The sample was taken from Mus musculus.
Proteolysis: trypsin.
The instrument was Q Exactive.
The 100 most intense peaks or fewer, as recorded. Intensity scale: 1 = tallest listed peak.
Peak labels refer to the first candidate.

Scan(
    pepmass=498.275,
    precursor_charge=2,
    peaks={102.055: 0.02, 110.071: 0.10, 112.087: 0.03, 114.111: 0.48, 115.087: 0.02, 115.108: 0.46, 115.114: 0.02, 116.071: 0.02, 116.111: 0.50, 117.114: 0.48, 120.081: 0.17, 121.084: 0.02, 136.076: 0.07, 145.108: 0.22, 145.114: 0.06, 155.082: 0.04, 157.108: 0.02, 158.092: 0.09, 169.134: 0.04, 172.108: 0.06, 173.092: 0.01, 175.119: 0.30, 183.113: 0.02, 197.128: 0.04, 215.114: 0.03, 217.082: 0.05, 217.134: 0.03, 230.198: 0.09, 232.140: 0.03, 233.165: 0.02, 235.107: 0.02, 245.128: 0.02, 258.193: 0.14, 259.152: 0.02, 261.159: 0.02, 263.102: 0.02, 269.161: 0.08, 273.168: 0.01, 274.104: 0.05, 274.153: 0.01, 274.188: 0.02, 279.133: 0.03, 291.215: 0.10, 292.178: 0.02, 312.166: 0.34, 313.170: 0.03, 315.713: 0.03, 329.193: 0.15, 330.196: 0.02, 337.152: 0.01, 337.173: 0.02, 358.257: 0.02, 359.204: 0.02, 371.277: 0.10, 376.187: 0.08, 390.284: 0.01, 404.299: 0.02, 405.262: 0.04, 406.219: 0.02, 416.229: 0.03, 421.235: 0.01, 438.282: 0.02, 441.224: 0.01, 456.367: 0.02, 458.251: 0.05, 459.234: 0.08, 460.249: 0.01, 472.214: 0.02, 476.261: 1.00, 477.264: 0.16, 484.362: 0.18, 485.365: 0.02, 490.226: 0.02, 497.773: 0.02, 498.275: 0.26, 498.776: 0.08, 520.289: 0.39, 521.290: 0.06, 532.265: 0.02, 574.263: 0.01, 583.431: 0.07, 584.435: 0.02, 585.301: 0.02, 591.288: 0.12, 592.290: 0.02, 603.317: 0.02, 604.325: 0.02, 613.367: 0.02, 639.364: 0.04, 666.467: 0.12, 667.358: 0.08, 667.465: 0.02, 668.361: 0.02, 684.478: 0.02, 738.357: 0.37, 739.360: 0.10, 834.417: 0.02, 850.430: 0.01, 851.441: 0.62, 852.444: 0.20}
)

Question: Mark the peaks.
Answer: immonium R-NH3 112.087 | tag reporter 114.111 | tag reporter 115.108 | tag reporter 115.114 | tag reporter 116.111 | tag reporter 117.114 | immonium F 120.081 | immonium F 13C 121.084 | cleaved tag 145.108 | int(PG) 155.082 | y1-H2O+ 157.108 | y1-NH3+ 158.092 | y1+ 175.119 | y2-NH3+ 215.114 | int(FP-CO) 217.134 | a1+ 230.198 | y2+ 232.140 | int(FD-CO) 235.107 | int(FP) 245.128 | b1+ 258.193 | int(FD) 263.102 | y3-NH3+ 312.166 | y3-NH3+ 13C 313.170 | y3+ 329.193 | y3+ 13C 330.196 | b2+ 405.262 | y4-H2O+ 458.251 | y4-NH3+ 459.234 | y4+ 476.261 | y4+ 13C 477.264 | precursor++ 498.275 | precursor++ 13C 498.776 | b3+ 520.289 | b3+ 13C 521.290 | y5-NH3+ 574.263 | y5+ 591.288 | y5+ 13C 592.290 | a4+ 639.364 | b4+ 667.358 | b4+ 13C 668.361 | y6+ 738.357 | y6+ 13C 739.360

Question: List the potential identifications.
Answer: (+144.10)-LFDFPGR
Conf.: 99%
Other contenders: n/a

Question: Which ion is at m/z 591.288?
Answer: The peak at m/z 591.288 is the ion y5+, which here means the last 5 residues (DFPGR), charge 1+.

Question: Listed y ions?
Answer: y1, y2, y3, y4, y5 and y6.

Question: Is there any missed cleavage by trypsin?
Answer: None.

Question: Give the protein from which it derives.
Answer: Protein RCC2 (Rcc2, Q8BK67), residues 376 to 382.